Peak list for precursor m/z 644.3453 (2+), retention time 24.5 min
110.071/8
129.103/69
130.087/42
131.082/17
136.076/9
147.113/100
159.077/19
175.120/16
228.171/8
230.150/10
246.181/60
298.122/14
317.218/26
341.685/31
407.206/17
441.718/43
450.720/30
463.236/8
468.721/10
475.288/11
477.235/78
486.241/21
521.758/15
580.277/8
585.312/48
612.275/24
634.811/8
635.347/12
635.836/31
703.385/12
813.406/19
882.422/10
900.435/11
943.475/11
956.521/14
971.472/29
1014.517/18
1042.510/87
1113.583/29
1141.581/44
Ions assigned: {"y1": 147.113, "y2": 246.181, "y3": 317.218, "y5": 475.288, "y7": 703.385, "b6": 585.312, "b7++": 341.685, "b8": 813.406, "b8++": 407.206, "b9": 900.435, "b9++": 450.720, "b10": 971.472, "b10++": 486.241, "b11": 1042.510, "b11++": 521.758, "b12": 1141.581, "y1-H2O": 129.103, "y1-NH3": 130.087, "y2-H2O": 228.171, "b9-H2O": 882.422, "b9-H2O++": 441.718, "b10-H2O++": 477.235, "a10": 943.475, "a11": 1014.517, "a12": 1113.583, "p-H2O++": 635.347, "p-NH3++": 635.836, "int SA-CO": 131.082, "int SA": 159.077}
First choice: RAATNAPMSAAVK
Conf.: near certain
Monoisotopic mass: 1286.6765 Da; Matched intensity: 88%; Cleavages seen: 7 of 12; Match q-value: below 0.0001; Source protein: MRPL25 domain-containing protein (Esi_0058_0050, D7G4S4); Location: 211-223; Taxon: Ectocarpus siliculosus; Precursor neutral mass: 1286.676 Da; Residues the ladder does not order: R1-A6

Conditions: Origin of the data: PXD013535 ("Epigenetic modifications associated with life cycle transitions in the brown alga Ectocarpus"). Species sampled: Ectocarpus siliculosus. Conditions of this sample: strain: Ec32; material: histones from isolated nuclei; extract: acid-extracted histones, SDS-PAGE gel band, protease digest. The digesting enzyme was trypsin. The mass spectrometer used was Q Exactive HF-X, with HCD as the fragmentation method.